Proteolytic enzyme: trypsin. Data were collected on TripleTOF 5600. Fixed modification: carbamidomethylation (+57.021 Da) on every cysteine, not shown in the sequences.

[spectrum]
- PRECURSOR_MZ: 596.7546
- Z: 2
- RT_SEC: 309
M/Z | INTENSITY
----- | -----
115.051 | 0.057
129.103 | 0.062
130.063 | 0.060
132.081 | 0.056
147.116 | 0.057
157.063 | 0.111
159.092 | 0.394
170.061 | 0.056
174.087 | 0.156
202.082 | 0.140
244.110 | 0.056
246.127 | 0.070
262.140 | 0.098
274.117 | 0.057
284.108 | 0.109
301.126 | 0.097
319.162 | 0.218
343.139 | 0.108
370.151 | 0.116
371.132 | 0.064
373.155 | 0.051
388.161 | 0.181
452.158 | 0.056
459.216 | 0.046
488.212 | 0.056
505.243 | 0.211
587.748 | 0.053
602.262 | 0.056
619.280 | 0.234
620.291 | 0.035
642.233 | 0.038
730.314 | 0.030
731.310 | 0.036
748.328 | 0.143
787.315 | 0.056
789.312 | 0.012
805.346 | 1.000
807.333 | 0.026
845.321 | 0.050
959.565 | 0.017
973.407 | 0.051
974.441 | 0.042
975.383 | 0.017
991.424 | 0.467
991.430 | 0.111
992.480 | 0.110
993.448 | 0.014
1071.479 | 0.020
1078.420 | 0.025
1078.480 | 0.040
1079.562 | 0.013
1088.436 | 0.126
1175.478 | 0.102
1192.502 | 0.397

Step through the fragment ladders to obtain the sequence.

The precursor's neutral mass is 1191.495 Da, given m/z 596.7546 and charge 2+.

y series, read from the C-terminus, beginning at water plus a proton (19.018):
y2 262.140: +243.122 = a gap that could be D + K, or R + S
y3 319.162: +57.022 = G
y4 505.243: +186.081 = W
y5 619.280: +114.037 = N
y6 748.328: +129.048 = E
y7 805.346: +57.018 = G
y8 991.424: +186.078 = W
What is left from the last y ion to MH+: 201.08 = a gap that could be N + S

b series, N-terminal residue first, counted from a proton (1.007):
b2 202.082: +201.075 = a gap that could be N + S
b3 388.161: +186.079 = W

Together the steps give {201.075}WGENWG{243.122}, with each open stretch written as its mass.

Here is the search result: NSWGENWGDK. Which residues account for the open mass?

201.075 Da is NS, whose residues add up to 201.075.
243.122 Da is DK, whose residues add up to 243.122.
The whole peptide comes to 1191.495 Da, against 1191.495 measured.

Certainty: 0.99
Labelled peaks: [(805.346, "y7"), (991.424, "y8"), (1192.502, "precursor"), (159.092, "immonium W"), (619.280, "y5"), (319.162, "y3"), (505.243, "y4"), (388.161, "b3"), (174.087, "a2"), (748.328, "y6"), (202.082, "b2"), (370.151, "b3-H2O"), (262.140, "y2"), (371.132, "b3-NH3"), (129.103, "y1-H2O"), (274.117, "internal SW"), (244.110, "internal WG"), (602.262, "y5-NH3"), (488.212, "y4-NH3"), (587.748, "precursor-H2O²⁺"), (973.407, "y8-H2O"), (731.310, "y6-NH3"), (730.314, "y6-H2O")]